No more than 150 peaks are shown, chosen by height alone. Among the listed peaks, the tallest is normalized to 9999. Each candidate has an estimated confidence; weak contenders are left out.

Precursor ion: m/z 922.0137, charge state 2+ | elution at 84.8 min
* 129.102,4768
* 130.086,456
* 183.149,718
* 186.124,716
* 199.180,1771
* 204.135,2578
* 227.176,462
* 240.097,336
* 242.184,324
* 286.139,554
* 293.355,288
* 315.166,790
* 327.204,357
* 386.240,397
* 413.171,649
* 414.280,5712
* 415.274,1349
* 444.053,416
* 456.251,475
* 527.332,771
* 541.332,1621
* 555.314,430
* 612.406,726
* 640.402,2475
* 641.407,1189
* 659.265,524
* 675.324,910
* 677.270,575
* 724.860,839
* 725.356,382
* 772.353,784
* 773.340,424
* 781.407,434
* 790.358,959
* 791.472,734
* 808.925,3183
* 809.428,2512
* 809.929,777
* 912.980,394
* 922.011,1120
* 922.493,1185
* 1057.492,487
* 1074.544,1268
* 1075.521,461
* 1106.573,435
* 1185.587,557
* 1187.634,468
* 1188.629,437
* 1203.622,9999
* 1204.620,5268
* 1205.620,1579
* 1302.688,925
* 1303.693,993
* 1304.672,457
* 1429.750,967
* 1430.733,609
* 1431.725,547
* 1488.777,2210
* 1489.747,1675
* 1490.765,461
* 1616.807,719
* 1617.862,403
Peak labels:
129.10  y1-H2O
130.09  y1-NH3
186.12  y2-H2O
199.18  a2
204.14  y2
227.18  b2
242.18  int. IK
286.14  int. GEV
315.17  int. KGE
541.33  b5
612.41  a6
640.40  b6
641.41  b6 M+1
791.47  y7
808.93  y15(2+)
809.43  y15(2+) M+1
809.93  y15(2+) M+2
922.01  parent(2+)
1106.57  y10
1203.62  y11
1204.62  y11 M+1
1205.62  y11 M+2
1302.69  y12
1303.69  y12 M+1
1429.75  b13
1488.78  y14
Peptide candidates:
* LIKGEVPAEDYTLPIGK - near certain, 99%
PTMs: none | Chemical formula: C85H139N19O26 | Protein match: Branched-chain alpha-keto acid dehydrogenase E1 subunit (BATR1942_10325, A0ABM5LYK0) | Taxon: Bacillus atrophaeus | Observed mass: 1842.013 Da

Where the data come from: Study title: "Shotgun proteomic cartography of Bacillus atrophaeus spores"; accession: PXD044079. The sample was obtained from Bacillus atrophaeus ATCC 9372. Conditions of this sample: strain: ATCC 9372; material: spores; extract: SDS-PAGE single band, trypsin digest. Enzyme used for proteolysis: trypsin. Data acquired on Q Exactive HF.